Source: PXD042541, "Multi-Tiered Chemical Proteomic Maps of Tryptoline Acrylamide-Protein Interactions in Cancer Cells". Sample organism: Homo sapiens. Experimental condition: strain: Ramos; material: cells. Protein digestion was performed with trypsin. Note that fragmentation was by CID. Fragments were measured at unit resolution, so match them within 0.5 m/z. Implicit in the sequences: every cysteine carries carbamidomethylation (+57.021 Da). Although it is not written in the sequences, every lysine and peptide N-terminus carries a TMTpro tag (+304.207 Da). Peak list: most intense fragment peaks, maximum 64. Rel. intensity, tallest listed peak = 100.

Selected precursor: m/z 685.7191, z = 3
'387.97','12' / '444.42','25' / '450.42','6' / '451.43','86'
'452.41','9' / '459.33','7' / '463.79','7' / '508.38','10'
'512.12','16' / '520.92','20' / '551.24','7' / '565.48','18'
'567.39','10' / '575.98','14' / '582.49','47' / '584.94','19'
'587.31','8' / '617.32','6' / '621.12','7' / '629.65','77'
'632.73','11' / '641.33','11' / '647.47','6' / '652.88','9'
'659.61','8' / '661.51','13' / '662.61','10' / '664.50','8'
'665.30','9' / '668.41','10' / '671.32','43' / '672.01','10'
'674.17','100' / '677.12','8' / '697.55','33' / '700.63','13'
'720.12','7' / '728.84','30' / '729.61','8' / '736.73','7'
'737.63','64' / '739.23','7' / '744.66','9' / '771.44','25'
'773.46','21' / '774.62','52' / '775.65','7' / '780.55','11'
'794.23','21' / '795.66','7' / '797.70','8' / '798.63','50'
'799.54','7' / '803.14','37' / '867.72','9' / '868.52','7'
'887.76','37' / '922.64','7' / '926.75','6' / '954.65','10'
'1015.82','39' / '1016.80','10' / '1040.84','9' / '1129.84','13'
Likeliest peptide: NLEILQNQTDMK
P(correct): 0.99
Could also be: n/a
Modifications: only the fixed ones; Chemical formula: C76[13C]14H153N19[15N]4O28S; Explained intensity: 57%; Residues whose order the peaks leave open: N1-E3
Peak identities: 451.43 is y(1), 452.41 is y(1) M+1, 463.79 is y(5)++, 508.38 is b(6)++, 520.92 is y(6)++, 565.48 is b(7)++ or y(2)-NH3, 575.98 is y(7)-H2O++, 582.49 is y(2), 584.94 is y(7)++, 629.65 is b(8)++, 661.51 is b(3), 697.55 is y(3), 737.63 is b(10)++, 774.62 is b(4), 775.65 is b(4) M+1, 780.55 is y(4)-H2O, 794.23 is b(11)-H2O++, 798.63 is y(4), 799.54 is y(4) M+1, 803.14 is b(11)++, 887.76 is b(5), 926.75 is y(5), 1015.82 is b(6), 1016.80 is b(6) M+1, 1129.84 is b(7)